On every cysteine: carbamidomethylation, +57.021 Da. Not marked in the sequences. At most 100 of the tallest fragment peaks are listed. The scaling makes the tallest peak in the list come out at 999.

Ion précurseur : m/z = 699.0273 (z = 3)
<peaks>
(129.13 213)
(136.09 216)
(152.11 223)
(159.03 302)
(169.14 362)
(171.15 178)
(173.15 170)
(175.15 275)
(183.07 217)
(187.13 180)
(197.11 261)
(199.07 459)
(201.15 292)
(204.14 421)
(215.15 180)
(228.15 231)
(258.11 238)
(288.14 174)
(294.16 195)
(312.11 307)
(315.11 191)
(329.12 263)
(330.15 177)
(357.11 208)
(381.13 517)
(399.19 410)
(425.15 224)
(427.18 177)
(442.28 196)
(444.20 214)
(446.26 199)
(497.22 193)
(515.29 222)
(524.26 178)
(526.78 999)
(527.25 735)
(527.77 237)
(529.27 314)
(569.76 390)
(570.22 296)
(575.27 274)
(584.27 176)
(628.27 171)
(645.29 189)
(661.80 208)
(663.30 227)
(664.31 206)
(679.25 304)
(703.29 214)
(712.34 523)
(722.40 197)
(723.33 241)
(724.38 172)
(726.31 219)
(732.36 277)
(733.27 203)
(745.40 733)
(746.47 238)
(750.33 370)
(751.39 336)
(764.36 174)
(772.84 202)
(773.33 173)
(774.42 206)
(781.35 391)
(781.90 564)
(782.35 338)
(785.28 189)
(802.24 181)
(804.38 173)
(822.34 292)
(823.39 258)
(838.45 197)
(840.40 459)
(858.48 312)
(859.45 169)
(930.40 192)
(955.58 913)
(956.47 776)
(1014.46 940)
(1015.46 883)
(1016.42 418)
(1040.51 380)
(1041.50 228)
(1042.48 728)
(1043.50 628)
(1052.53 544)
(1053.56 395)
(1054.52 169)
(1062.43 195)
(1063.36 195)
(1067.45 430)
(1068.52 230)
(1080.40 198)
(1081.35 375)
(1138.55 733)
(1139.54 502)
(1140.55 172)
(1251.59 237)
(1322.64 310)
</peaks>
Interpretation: ESLSVQEAIANLQHEELGK
Confidence: 99%
Chemical formula: C89H147N25O33
Calculated monoisotopic mass: 2094.0593 Da
Precursor error: +0.4 ppm
Matched intensity: 25%
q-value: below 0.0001
Marked peaks: 129.13 is y1-H2O | 187.13 is y2-NH3 | 199.07 is b2-H2O | 204.14 is y2 | 288.14 is y5(2+) | 312.11 is b3-H2O | 399.19 is b4-H2O | 446.26 is y4 | 527.25 is y14(3+) | 569.76 is y10(2+) | 575.27 is y5 | 628.27 is b12(2+) | 661.80 is y12(2+) | 712.34 is y6 | 726.31 is y13(2+) | 773.33 is b7 | 840.40 is y7 | 1067.45 is y9 | 1068.52 is y9 isotope | 1138.55 is y10 | 1139.54 is y10 isotope | 1251.59 is y11 | 1322.64 is y12

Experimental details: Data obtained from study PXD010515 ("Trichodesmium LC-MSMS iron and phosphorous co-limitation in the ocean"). Derived from Trichodesmium erythraeum IMS101. Sample conditions: strain: IMS101. Proteins were proteolysed with trypsin. Mass spectrometer: Orbitrap Fusion. Low-resolution MS/MS; allow 0.5 m/z on fragment masses.